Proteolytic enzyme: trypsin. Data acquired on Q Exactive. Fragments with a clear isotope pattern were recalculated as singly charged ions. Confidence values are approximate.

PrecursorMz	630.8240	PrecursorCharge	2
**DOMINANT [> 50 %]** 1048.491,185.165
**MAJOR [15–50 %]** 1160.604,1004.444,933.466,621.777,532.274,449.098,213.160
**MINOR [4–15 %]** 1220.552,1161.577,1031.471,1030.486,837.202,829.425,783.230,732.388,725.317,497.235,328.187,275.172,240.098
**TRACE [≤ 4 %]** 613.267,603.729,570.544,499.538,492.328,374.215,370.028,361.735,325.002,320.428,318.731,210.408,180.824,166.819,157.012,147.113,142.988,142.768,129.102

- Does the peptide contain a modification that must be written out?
  None.

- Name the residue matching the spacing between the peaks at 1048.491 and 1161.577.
  The gap comes to 113.086. The residue that fits is leucine or isoleucine (L/I), residue mass 113.084.

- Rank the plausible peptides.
  VLDSNTVQEQK
Certainty: 0.99

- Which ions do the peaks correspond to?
  129.102 y1-H2O, 147.113 y1, 185.165 a2, 213.160 b2, 275.172 y2, 328.187 b3, 532.274 y4, 732.388 y6, 933.466 y8, 1030.486 y9-H2O, 1031.471 y9-NH3, 1048.491 y9, 1161.577 y10

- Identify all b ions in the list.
  b2 and b3.